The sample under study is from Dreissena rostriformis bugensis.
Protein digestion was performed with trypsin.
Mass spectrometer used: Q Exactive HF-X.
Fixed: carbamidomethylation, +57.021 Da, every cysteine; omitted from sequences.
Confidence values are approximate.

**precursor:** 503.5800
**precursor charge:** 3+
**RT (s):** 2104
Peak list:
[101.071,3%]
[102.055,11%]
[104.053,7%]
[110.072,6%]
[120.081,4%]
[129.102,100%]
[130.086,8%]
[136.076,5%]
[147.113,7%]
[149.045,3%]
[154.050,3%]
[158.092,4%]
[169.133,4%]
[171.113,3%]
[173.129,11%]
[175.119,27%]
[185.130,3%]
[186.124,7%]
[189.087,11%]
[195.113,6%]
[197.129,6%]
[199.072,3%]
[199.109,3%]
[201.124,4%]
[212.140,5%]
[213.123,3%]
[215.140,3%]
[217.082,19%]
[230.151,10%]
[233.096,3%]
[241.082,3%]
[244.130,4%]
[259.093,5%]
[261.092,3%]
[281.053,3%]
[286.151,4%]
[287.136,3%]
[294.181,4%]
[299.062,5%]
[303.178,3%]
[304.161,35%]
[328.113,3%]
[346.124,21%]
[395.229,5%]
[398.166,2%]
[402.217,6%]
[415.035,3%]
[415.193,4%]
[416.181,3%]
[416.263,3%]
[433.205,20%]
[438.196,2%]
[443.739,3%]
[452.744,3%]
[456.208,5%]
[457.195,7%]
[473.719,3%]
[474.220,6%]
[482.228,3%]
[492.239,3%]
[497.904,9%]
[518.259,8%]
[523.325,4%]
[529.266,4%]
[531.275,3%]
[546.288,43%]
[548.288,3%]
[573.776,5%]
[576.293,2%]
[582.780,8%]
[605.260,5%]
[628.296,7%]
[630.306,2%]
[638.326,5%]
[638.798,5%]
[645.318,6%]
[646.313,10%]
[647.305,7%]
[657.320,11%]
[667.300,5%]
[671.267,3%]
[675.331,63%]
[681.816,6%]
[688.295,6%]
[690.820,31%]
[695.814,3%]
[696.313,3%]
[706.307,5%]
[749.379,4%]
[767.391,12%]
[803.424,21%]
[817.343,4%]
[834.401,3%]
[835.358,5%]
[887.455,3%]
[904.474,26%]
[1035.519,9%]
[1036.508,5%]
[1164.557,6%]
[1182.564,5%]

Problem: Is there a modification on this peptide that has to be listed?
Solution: No, none to report.

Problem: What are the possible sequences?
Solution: {"KSEEMTKELEER": "near certain, 99%"}

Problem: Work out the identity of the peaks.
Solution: 102.055 is imm. E, 104.053 is imm. M, 158.092 is y1-17, 175.119 is y1, 189.087 is internal SE-28, 199.072 is internal SE-18, 199.109 is b2-17, 212.140 is internal TK-18, 217.082 is internal SE, 230.151 is internal TK, 233.096 is internal MT, 241.082 is internal EE-18, 259.093 is internal EE, 261.092 is internal EM, 286.151 is y2-18, 287.136 is y2-17, 304.161 is y2, 328.113 is internal SEE-18, 346.124 is internal SEE, 402.217 is y6(2+), 415.193 is y3-18, 416.181 is y3-17, 433.205 is y3, 443.739 is y7-18(2+), 452.744 is y7(2+), 456.208 is b4-18, 457.195 is b4-17, 474.220 is b4, 482.228 is b8(2+), 497.904 is parent-17(3+), 518.259 is y8(2+), 529.266 is y4-17, 546.288 is y4, 573.776 is y9-18(2+), 582.780 is y9(2+), 605.260 is b5, 647.305 is y10(2+), 657.320 is y5-18, 675.331 is y5, 681.816 is y11-18(2+), 688.295 is b6-18, 690.820 is y11(2+), 706.307 is b6, 803.424 is y6, 834.401 is b7, 887.455 is y7-17, 904.474 is y7, 1035.519 is y8, 1164.557 is y9

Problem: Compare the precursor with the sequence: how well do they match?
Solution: m/z (calc) = 503.5802; error = -0.4 ppm.

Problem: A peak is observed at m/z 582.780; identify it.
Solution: mz=582.780; ion=y9(2+); description=the last 9 residues (EMTKELEER), charge 2+

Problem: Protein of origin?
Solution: Stathmin (DPMN_091317, A0A9D4KZB6, Dreissena polymorpha), residues 169 to 180.